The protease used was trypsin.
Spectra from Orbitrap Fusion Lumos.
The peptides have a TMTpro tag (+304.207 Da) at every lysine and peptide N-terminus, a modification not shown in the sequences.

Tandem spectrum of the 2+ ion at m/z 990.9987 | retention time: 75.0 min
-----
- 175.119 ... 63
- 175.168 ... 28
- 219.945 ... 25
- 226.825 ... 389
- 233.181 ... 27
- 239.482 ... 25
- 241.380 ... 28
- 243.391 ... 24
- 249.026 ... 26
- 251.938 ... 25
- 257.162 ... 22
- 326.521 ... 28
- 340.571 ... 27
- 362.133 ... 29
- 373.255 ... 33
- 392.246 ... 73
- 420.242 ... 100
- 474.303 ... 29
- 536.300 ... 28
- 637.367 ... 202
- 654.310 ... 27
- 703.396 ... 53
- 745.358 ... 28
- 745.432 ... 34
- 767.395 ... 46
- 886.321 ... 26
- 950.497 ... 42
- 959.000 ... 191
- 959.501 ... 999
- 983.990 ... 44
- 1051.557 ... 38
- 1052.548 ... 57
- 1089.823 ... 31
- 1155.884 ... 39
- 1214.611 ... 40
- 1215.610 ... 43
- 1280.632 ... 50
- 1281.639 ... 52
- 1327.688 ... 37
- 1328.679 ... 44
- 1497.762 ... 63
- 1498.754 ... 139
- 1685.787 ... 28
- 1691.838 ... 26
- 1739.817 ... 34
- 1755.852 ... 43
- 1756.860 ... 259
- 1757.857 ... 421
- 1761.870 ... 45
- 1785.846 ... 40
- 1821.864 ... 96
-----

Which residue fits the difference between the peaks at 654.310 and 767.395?
With a residue mass of 113.084, leucine or isoleucine (L/I) matches the gap of 113.085.

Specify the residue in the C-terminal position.
Arginine, R.

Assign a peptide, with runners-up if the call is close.
DM[+15.9949]SLYGLEDYTVVR
Est. probability: 0.99

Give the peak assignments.
175.119	y1
257.162	y2-NH3
373.255	y3
392.246	a1
420.242	b1
474.303	y4
637.367	y5
654.310	b3
703.396	b4-CH4SO
767.395	b4
959.000	precursor-CH4SO^2
1051.557	y9
1214.611	y10
1215.610	y10+i
1280.632	b9-CH4SO
1281.639	b9-CH4SO+i
1327.688	y11
1497.762	y13-CH4SO